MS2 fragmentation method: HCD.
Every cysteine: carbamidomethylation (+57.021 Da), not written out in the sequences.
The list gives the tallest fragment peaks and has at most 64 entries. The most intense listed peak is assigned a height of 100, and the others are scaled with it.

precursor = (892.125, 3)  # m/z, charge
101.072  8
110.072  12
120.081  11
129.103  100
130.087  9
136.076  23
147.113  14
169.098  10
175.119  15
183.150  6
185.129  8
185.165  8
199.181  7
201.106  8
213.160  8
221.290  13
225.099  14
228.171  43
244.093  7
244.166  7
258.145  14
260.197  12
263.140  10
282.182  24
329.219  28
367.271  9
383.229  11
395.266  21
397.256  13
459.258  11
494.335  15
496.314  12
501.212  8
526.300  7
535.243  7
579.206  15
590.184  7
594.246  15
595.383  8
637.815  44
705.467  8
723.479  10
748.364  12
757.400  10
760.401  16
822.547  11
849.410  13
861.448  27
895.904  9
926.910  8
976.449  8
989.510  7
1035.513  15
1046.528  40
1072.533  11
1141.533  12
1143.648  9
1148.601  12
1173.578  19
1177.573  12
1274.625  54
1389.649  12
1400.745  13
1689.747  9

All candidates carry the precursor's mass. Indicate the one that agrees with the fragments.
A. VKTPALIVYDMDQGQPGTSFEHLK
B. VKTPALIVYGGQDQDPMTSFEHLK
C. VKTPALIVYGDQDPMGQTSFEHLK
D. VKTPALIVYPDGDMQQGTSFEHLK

Candidate C: VKTPALIVYGDQDPMGQTSFEHLK. Per candidate, the matched b and y ions number 14 for A, 14 for B, 21 for C and 15 for D.

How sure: 99%
Assigned peaks: 147.113 [y1] | 260.197 [y2] | 397.256 [y3] | 526.300 [y4] | 760.401 [y6] | 861.448 [y7] | 989.510 [y8] | 1046.528 [y9] | 1177.573 [y10] | 1274.625 [y11] | 637.815 [y11++] | 1389.649 [y12] | 1689.747 [y15] | 926.910 [y16++] | 976.449 [y17++] | 1173.578 [y21++] | 228.171 [b2] | 329.219 [b3] | 723.479 [b7] | 822.547 [b8] | 1400.745 [b13] | 129.103 [y1-H2O] | 130.087 [y1-NH3] | 705.467 [b7-H2O] | 169.098 [internal PA] | 185.129 [internal AL] | 185.165 [internal IV-CO] | 213.160 [internal IV] | 244.093 [internal DQ] | 263.140 [internal VY] | 282.182 [internal PAL] | 383.229 [internal TPAL] | 395.266 [internal PALI] | 494.335 [internal PALIV] | 501.212 [internal SFEH] | 101.072 [immonium Q] | 110.072 [immonium H] | 120.081 [immonium F] | 136.076 [immonium Y]